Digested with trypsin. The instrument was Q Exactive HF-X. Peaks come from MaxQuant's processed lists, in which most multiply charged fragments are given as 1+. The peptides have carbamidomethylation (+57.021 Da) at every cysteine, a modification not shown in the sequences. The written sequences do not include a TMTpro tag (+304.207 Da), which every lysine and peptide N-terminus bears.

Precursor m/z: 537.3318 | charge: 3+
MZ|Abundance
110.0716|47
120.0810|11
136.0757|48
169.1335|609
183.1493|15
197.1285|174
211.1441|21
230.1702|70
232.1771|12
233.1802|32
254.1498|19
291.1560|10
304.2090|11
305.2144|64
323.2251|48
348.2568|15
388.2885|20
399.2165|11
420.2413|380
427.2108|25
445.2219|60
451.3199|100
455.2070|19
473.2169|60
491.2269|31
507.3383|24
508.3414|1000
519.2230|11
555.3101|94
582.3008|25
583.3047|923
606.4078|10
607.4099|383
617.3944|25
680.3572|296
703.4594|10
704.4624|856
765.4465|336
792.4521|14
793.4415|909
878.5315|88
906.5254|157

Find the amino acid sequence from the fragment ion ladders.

Neutral mass 1608.974 Da (precursor m/z 537.3318, 3+).

y series from the C-terminal end, starting value H2O + H+ (19.018):
y1 451.3199: +432.3021 = K(+304.21)
y2 508.3414: +57.0215 = G
y3 607.4099: +99.0685 = V
y4 704.4624: +97.0525 = P
Interval from the last y ion to the full peptide (MH+): 905.52 = a stretch of undetermined residues

Start at 1.007 (a proton) and follow the b series from the N-terminus:
b1 420.2413: +419.2340 = D with the terminal +304.21
b2 583.3047: +163.0634 = Y
b3 680.3572: +97.0525 = P
b4 793.4415: +113.0843 = L/I
b5 906.5254: +113.0839 = L/I

The matched peptide reads DYPLIPVGK and has a calculated mass of 1608.974 Da. These steps cannot tell L from I.

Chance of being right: 99%
Ion assignments: 136.0757 (imm Y) | 169.1335 (int. PV-CO) | 183.1493 (int. PL-CO) | 197.1285 (int. PV) | 211.1441 (int. PL) | 254.1498 (int. PVG) | 304.2090 (y3 2+) | 305.2144 (whole tag) | 420.2413 (b1) | 451.3199 (y1) | 508.3414 (y2) | 555.3101 (a2) | 583.3047 (b2) | 607.4099 (y3) | 680.3572 (b3) | 704.4624 (y4) | 765.4465 (a4) | 793.4415 (b4) | 878.5315 (a5) | 906.5254 (b5)